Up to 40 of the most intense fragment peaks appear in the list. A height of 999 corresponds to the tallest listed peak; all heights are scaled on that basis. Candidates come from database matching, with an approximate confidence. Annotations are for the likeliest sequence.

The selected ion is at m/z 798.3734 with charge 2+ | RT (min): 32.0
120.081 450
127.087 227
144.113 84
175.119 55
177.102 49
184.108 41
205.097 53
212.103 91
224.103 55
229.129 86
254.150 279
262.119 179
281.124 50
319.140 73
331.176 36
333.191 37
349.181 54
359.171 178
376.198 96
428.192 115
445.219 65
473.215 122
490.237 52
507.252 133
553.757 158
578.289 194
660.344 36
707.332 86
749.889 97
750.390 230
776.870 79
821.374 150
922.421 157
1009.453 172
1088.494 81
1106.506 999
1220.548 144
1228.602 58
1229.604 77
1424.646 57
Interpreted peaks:
m/z 175.12: y1
m/z 349.18: y3
m/z 507.25: y5
m/z 578.29: y6
m/z 707.33: y7
m/z 821.37: y8
m/z 922.42: y9
m/z 1009.45: y10
m/z 1106.51: y11
m/z 553.76: y11(2+)
m/z 1220.55: y12
m/z 1424.65: y14
m/z 229.13: b2
m/z 376.20: b3
m/z 490.24: b4
m/z 331.18: y3-H2O
m/z 1088.49: y11-H2O
m/z 212.10: b2-NH3
m/z 359.17: b3-NH3
m/z 473.22: b4-NH3
m/z 144.11: a1
m/z 177.10: internal GF-CO
m/z 205.10: internal GF
m/z 262.12: internal FN
m/z 319.14: internal GFN
m/z 120.08: F immonium
Candidates, best first: {"K[+43.0058]GFNPSTNEAGTSSR": "70%", "[+43.0058]-KGFNPSTNEAGTSSR": "15%"}
The doubt is over which residue is modified.
From protein: SusC/RagA family TonB-linked outer membrane protein (GCM10007049_36030, A0A918QAR9)
Precursor neutral mass: 1594.732 Da

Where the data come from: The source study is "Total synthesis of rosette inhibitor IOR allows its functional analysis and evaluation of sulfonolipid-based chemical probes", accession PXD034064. Protein digestion was performed with trypsin.